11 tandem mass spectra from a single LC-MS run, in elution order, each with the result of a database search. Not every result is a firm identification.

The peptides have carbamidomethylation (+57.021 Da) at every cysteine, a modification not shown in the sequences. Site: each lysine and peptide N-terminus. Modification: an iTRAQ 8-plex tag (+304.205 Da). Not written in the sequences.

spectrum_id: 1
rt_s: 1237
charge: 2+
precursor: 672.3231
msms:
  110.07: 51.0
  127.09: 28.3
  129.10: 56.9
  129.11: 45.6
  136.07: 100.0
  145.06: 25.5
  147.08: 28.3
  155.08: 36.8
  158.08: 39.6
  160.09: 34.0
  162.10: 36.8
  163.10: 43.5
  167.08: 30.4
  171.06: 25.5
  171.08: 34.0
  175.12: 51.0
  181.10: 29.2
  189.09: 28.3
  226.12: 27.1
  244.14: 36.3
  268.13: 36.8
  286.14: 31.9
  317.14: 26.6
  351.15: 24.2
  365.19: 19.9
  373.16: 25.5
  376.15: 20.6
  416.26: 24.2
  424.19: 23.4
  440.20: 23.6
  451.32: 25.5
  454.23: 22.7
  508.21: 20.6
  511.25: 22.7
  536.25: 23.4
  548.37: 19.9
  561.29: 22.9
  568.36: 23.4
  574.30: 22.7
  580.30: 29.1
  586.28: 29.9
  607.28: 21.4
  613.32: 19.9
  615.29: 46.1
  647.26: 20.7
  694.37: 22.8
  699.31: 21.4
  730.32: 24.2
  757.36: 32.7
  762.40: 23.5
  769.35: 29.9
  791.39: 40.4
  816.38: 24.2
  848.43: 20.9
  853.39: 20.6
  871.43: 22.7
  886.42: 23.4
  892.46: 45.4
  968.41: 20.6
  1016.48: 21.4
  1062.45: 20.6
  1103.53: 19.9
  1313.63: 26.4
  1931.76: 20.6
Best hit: unknown

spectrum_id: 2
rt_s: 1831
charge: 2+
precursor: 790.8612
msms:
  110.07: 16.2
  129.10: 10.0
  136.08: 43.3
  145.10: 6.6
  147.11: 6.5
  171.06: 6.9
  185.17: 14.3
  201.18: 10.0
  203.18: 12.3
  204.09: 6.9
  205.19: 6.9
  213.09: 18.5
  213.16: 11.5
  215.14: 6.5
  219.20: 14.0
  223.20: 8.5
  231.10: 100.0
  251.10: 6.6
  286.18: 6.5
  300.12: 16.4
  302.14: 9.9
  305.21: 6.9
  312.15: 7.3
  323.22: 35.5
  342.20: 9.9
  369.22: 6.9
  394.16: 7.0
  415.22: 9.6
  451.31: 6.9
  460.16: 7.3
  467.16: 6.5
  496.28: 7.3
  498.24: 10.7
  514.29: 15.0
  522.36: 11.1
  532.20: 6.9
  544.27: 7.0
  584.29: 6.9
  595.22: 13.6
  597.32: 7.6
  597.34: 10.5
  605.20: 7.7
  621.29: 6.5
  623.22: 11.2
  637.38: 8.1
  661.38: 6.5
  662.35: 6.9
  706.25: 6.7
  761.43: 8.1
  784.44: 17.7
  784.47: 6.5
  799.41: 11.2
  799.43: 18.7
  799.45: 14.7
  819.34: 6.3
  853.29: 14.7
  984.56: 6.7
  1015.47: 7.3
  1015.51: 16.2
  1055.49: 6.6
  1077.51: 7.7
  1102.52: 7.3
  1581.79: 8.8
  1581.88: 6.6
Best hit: unassigned

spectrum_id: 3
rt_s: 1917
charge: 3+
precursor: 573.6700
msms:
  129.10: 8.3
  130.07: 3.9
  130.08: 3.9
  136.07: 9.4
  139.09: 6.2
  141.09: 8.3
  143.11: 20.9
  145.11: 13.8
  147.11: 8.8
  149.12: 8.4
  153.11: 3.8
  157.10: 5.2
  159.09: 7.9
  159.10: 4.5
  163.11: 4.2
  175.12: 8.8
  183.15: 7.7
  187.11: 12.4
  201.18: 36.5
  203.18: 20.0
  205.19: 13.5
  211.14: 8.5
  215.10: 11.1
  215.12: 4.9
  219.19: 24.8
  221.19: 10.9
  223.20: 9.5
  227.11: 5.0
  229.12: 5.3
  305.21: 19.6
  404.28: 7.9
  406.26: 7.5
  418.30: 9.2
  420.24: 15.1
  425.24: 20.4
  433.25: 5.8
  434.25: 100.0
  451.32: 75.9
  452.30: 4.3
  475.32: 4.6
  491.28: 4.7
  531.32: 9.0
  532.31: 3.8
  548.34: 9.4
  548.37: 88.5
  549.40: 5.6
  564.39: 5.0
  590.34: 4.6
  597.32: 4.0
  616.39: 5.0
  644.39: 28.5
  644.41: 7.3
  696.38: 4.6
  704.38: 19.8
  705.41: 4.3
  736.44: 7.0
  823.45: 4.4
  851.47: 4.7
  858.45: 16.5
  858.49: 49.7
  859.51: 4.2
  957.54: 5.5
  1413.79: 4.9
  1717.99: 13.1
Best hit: no reliable match

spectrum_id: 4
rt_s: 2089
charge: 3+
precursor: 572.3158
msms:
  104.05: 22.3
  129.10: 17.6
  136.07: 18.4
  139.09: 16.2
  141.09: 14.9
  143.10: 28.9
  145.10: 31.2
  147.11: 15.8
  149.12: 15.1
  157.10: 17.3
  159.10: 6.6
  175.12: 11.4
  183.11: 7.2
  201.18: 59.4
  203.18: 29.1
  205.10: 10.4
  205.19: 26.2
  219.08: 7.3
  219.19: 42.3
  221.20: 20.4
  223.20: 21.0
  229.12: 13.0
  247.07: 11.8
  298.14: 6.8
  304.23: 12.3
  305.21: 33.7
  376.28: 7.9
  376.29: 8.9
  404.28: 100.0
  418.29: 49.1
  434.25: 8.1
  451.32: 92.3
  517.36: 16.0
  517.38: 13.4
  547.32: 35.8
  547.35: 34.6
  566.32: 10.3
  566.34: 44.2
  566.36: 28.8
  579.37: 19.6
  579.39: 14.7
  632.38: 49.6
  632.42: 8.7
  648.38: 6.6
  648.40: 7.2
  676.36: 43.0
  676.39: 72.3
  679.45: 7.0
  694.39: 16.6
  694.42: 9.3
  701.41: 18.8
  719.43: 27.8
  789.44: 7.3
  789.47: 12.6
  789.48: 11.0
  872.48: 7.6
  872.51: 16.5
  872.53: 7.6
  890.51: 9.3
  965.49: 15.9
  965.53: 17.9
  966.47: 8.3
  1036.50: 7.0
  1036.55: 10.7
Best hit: VIDSMDALDK
Chance of being right: 85%
From protein: Large ribosomal subunit protein uL29m (MRPL47, A0ABI7XWM6); Protein positions: 137-146
Assigned peaks:
104.05 imm(M)
305.21 cleaved tag
376.29 a1
404.28 b1
451.32 y1
517.36 b2
566.32 precursor-H2O+++
566.34 y2
632.38 b3
701.41 b4-H2O
719.43 b4
965.49 b6
1036.55 b7

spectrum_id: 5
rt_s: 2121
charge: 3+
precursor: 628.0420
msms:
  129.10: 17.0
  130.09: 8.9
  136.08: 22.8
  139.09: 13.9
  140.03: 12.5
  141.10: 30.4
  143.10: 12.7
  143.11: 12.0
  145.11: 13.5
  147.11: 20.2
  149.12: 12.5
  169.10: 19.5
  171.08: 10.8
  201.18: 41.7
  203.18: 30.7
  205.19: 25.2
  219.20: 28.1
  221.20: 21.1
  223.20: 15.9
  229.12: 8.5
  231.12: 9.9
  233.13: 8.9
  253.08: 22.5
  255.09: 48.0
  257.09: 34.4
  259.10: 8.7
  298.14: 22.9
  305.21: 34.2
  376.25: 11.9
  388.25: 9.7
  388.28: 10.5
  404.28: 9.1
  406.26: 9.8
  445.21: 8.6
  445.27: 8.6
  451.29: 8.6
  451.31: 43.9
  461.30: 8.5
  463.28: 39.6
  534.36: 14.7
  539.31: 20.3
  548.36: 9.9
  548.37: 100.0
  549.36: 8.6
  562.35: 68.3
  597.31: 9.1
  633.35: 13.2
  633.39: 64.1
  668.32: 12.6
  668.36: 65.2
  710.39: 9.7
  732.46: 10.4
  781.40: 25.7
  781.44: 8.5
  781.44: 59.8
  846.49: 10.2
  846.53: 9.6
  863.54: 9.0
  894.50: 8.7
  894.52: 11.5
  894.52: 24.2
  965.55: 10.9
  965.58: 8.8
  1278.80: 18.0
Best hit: GTVIVERWWK
Chance of being right: 30%
Assigned peaks:
445.27 b2-H2O
451.31 y1
463.28 b2
534.36 a3
562.35 b3

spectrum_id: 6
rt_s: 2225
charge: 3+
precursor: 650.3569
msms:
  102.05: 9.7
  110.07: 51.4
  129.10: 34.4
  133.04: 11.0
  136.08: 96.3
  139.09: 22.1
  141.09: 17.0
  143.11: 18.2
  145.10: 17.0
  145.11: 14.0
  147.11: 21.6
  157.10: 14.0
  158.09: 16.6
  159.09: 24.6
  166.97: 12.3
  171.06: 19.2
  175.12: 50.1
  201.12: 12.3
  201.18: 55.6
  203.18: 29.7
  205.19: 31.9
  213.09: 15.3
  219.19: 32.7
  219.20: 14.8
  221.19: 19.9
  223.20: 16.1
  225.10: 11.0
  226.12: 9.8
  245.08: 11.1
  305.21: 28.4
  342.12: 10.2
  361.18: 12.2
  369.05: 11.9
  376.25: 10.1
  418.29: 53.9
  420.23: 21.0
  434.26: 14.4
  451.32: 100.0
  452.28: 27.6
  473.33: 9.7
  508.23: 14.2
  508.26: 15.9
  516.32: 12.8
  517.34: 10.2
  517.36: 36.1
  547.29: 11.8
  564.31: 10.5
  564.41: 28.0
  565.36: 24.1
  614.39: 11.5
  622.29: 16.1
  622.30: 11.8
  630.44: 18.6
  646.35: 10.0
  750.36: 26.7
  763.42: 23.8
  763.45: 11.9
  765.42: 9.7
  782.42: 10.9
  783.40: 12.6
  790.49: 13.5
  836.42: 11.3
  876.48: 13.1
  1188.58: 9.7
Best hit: LVICPDEGFYK
Chance of being right: 60%
Assigned peaks:
102.05 imm(E)
136.08 imm(Y)
418.29 b1
451.32 y1
517.36 b2
614.39 y2
630.44 b3
790.49 b4

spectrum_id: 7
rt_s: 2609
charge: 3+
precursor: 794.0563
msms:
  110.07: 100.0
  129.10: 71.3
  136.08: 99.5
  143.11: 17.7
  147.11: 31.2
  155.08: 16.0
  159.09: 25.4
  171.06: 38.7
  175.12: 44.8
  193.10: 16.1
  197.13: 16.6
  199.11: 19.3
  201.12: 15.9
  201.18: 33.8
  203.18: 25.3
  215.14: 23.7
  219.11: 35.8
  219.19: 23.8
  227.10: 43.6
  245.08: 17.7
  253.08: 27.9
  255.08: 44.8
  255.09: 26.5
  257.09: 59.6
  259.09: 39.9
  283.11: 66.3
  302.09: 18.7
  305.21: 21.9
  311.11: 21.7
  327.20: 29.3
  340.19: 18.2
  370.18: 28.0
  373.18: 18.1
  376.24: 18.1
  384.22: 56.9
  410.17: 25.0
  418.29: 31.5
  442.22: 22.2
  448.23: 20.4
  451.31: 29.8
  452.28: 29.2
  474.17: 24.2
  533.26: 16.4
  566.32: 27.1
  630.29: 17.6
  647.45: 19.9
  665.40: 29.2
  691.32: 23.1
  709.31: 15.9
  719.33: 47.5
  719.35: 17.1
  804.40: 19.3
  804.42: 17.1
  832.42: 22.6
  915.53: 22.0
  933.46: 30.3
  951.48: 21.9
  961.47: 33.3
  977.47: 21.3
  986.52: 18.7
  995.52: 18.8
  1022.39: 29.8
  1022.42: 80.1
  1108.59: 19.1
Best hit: unknown

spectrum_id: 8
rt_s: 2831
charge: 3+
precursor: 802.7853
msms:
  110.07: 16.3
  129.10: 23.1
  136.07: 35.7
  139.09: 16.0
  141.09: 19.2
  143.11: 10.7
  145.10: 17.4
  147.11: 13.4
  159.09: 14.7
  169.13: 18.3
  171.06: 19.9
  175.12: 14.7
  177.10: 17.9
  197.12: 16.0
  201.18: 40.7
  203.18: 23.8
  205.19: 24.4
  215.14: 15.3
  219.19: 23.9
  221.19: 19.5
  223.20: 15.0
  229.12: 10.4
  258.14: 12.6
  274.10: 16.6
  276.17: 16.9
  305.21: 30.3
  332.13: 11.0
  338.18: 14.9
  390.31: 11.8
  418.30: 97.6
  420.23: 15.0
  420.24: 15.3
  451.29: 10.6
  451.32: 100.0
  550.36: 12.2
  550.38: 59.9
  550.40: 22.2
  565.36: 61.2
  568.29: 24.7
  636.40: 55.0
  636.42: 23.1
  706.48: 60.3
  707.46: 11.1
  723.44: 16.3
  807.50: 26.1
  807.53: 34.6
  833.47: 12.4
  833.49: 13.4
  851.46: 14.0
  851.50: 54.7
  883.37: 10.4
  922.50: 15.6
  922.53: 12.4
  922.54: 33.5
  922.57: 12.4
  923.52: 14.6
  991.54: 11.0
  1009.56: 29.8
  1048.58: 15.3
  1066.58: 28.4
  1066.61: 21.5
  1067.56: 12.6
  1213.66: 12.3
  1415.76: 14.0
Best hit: no reliable match

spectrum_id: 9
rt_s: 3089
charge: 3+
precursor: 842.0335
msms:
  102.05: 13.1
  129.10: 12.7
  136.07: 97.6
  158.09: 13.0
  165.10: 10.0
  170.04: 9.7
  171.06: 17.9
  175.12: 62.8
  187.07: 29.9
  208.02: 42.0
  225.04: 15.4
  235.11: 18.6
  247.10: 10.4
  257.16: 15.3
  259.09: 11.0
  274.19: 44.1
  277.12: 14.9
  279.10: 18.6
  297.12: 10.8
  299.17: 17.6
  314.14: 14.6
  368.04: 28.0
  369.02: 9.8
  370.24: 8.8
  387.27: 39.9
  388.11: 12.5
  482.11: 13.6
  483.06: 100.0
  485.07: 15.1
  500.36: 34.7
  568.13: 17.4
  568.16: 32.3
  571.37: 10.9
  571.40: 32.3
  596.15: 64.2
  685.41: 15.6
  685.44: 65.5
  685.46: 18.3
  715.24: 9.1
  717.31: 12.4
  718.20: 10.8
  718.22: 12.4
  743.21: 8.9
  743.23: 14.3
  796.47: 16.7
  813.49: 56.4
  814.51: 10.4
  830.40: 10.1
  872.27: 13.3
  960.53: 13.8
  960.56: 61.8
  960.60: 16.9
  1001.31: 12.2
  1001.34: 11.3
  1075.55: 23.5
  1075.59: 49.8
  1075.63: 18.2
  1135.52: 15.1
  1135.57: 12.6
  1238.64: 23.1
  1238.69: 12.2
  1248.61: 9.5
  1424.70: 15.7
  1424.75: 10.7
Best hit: none found

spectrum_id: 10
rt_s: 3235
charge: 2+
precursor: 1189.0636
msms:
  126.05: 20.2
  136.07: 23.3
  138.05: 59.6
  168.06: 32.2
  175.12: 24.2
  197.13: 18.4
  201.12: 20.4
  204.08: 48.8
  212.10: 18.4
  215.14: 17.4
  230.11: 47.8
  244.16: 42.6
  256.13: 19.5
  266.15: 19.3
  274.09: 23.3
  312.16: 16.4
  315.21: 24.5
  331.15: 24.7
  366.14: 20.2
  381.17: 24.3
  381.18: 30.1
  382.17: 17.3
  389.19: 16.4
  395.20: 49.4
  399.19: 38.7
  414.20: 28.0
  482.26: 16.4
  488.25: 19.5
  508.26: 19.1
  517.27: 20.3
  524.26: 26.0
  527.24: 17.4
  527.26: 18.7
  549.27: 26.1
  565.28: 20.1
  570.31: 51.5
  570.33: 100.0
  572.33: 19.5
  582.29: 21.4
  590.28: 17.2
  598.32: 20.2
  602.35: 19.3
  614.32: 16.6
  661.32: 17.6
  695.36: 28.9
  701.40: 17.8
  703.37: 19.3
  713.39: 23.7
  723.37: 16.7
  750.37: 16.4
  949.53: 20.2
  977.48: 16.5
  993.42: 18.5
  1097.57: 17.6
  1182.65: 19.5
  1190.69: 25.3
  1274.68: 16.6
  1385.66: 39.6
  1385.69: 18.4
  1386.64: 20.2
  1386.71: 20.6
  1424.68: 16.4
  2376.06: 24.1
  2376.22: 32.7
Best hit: unidentified

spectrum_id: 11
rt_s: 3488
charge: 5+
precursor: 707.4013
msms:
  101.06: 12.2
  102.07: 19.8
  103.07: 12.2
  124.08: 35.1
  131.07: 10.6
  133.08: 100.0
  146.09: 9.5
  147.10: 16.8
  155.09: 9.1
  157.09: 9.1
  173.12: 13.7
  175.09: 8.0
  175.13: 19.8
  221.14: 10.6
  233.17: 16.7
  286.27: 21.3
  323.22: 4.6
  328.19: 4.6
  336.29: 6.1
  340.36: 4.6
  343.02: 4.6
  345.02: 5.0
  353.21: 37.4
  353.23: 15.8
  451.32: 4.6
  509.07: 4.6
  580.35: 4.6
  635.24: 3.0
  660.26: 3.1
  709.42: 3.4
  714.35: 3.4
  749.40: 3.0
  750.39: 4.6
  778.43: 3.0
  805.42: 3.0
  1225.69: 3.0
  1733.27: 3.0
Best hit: unidentified

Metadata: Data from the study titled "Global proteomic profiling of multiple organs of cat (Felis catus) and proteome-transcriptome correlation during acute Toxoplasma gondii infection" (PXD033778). Sample from Felis catus. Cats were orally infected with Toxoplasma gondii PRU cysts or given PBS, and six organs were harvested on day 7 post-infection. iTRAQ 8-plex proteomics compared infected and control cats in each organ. Conditions of this sample: time: 7 days post-infection. Proteolytic enzyme: trypsin. Which instrument? TripleTOF 5600.